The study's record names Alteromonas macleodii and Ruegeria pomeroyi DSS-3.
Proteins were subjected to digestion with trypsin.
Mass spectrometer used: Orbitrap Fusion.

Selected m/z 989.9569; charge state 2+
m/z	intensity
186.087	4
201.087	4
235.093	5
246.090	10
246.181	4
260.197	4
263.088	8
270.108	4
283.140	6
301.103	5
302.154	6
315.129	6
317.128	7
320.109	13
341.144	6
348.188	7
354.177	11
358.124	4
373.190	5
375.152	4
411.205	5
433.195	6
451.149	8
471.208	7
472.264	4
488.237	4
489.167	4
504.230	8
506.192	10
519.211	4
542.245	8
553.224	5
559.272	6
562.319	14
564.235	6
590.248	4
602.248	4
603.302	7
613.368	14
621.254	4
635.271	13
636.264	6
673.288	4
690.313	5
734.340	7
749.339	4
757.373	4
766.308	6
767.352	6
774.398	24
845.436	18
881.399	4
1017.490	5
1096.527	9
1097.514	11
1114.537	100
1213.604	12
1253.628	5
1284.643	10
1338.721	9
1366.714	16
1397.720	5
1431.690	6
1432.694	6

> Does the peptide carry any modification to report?
No, none.

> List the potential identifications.
MMMGMLAVPGDAPDTLNSK (98%)

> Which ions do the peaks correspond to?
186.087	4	?
201.087	4	?
235.093	5	a2
246.090	10	?
246.181	4	?
260.197	4	?
263.088	8	b2
270.108	4	int(PGD)
283.140	6	?
301.103	5	?
302.154	6	int(GML)
315.129	6	?
317.128	7	?
320.109	13	int(MMG)
341.144	6	int(PGDA)
348.188	7	y3
354.177	11	?
358.124	4	?
373.190	5	int(GMLA)
375.152	4	?
411.205	5	?
433.195	6	int(MGML)
451.149	8	b4
471.208	7	?
472.264	4	?
488.237	4	?
489.167	4	?
504.230	8	?
506.192	10	?
519.211	4	?
542.245	8	?
553.224	5	int(PGDAPD)
559.272	6	?
562.319	14	y5
564.235	6	?
590.248	4	?
602.248	4	?
603.302	7	?
613.368	14	?
621.254	4	?
635.271	13	?
636.264	6	?
673.288	4	?
690.313	5	?
734.340	7	?
749.339	4	?
757.373	4	y7-17
766.308	6	b7
767.352	6	?
774.398	24	y7
845.436	18	y8
881.399	4	?
1017.490	5	y10
1096.527	9	y11-18
1097.514	11	y11-17
1114.537	100	y11
1213.604	12	y12
1253.628	5	?
1284.643	10	y13
1338.721	9	?
1366.714	16	?
1397.720	5	y14
1431.690	6	?
1432.694	6	?

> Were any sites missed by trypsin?
Missed cleavages: none.

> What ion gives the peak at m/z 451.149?
m/z 451.149 represents b4, namely the first 4 residues (MMMG), charge 1+.

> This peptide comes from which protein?
DUF2125 domain-containing protein (SPO3441, Q5LMX1, Ruegeria pomeroyi), residues 473 to 491.

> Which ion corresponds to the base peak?
Peak m/z 1114.537 -> y11: the last 11 residues (PGDAPDTLNSK), charge 1+.